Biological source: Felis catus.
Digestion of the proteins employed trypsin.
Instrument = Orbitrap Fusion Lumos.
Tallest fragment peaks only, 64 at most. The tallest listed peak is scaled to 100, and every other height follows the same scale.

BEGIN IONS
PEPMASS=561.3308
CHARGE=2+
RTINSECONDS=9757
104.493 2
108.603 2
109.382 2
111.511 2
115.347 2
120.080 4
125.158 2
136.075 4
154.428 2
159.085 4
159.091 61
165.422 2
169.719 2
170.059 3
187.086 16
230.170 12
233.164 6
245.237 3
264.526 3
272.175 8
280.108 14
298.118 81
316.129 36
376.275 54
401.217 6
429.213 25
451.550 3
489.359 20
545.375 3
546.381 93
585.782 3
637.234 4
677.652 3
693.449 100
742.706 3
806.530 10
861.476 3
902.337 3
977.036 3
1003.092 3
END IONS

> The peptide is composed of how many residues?
7 amino acid residues.

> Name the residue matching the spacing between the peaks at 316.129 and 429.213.
Gap: 113.084 | Match: leucine or isoleucine (L/I) | Residue mass: 113.084

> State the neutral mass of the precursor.
1120.647 Da, calculated as (m/z − 1.00728) × 2.

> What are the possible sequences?
  [+42.0106]-SWLFGIK[+229.1629], 99%

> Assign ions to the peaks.
immonium F (120.080), immonium W (159.091), intact tag (230.170), b2-H2O (298.118), b2 (316.129), y1 (376.275), a3 (401.217), b3 (429.213), y2 (489.359), y3 (546.381), y4 (693.449), y5 (806.530)

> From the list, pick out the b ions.
b2 and b3.

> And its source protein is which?
AAA+ ATPase domain-containing protein (ATAD3A, A0ABI7YH97), residues 2 to 8.

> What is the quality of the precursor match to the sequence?
Against the calculated m/z of 561.3315, the error is -1.2 ppm.

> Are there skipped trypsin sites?
Zero missed sites.